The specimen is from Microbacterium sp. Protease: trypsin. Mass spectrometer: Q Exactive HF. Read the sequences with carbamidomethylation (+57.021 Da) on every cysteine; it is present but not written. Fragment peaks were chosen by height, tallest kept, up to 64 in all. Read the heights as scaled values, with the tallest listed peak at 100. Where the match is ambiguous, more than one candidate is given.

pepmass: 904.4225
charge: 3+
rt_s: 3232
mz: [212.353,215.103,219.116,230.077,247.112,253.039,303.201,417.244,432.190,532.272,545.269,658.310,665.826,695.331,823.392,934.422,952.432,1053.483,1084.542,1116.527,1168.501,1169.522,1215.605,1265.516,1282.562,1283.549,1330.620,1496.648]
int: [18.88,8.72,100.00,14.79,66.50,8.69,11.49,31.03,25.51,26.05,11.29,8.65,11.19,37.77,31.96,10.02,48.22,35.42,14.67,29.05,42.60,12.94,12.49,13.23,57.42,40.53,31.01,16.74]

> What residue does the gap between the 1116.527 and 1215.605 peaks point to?
Peak-to-peak difference 99.078; matches valine (V), residue mass 99.068.

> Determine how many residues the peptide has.
The peptide is 24 residues long.

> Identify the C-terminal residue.
Lysine, i.e. K.

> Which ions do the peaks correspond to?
{"y3": 303.201, "y4": 417.244, "y5": 532.272, "y6": 695.331, "y7": 823.392, "y8": 952.432, "y9": 1053.483, "y10": 1168.501, "y11": 1282.562, "y13": 1496.648, "b2": 247.112, "b4": 432.190, "b5": 545.269, "b10": 1116.527, "b11": 1215.605, "b12": 1330.620, "b12²⁺": 665.826, "y8-H2O": 934.422, "y11-NH3": 1265.516, "a2": 219.116, "int VD": 215.103, "int ND": 230.077}

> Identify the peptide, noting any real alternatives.
M(+15.99)VGQLQKGEEVDVNDTEQYDNGVK (99%)

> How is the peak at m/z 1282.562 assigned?
The ion at m/z 1282.562 is y11, corresponding to the last 11 residues (NDTEQYDNGVK), charge 1+.

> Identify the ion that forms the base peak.
The ion a2 accounts for m/z 219.116: the first 2 residues (MV), charge 1+, minus CO.

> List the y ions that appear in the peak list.
y3, y4, y5, y6, y7, y8, y9, y10, y11 and y13.

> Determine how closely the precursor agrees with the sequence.
The calculated m/z equals 904.4203; accordingly, the error equals +2.4 ppm.